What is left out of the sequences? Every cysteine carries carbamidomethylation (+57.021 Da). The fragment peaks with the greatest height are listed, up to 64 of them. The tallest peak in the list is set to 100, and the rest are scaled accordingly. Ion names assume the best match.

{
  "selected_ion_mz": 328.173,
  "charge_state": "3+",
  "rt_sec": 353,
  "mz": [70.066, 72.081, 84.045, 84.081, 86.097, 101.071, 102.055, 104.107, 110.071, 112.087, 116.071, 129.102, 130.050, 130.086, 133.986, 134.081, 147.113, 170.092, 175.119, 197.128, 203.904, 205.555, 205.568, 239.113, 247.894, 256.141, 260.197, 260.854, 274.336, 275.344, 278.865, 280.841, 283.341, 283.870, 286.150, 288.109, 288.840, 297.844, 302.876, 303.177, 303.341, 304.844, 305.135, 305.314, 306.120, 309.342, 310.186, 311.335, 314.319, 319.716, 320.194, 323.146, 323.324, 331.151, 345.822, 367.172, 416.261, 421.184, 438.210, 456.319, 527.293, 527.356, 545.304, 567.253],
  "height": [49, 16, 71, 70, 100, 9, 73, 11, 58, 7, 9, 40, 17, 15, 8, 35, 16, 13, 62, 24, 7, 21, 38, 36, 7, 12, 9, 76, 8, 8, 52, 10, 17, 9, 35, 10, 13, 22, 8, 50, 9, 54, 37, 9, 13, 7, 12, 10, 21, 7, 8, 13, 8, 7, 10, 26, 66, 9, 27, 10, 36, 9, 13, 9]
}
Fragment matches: 175.119 y1; 303.177 y2; 416.261 y3; 545.304 y4; 239.113 b2; 367.172 b3; 438.210 b4; 567.253 b5; 286.150 y2-NH3; 527.293 y4-H2O; 421.184 b4-NH3; 84.045 imm E-H2O; 86.097 imm L/I; 101.071 imm Q; 102.055 imm E; 110.071 imm H; 112.087 imm R-NH3
Candidates:
1. HTQAELQR - high
PTMs: none
Molecular formula: C40H67N15O14
Monoisotopic mass: 981.4992 Da
Explained intensity: 43%
Cleavages seen: 6 of 7
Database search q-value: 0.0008
Protein match: Laminin subunit beta-2 (Lamb2, Q61292)
Position in protein: 1459-1466
Species: Mus musculus
Stretches of unproven order: H1-T2

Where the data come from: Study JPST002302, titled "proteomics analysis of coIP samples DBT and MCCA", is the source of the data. organism=Mus musculus. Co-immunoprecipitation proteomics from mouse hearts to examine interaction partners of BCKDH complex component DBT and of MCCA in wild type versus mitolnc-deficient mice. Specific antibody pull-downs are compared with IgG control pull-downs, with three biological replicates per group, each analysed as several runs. Recorded for this sample: treatment: IgG control pull-down. Digest: trypsin. Fragment spectra were generated by HCD and measured on Q Exactive.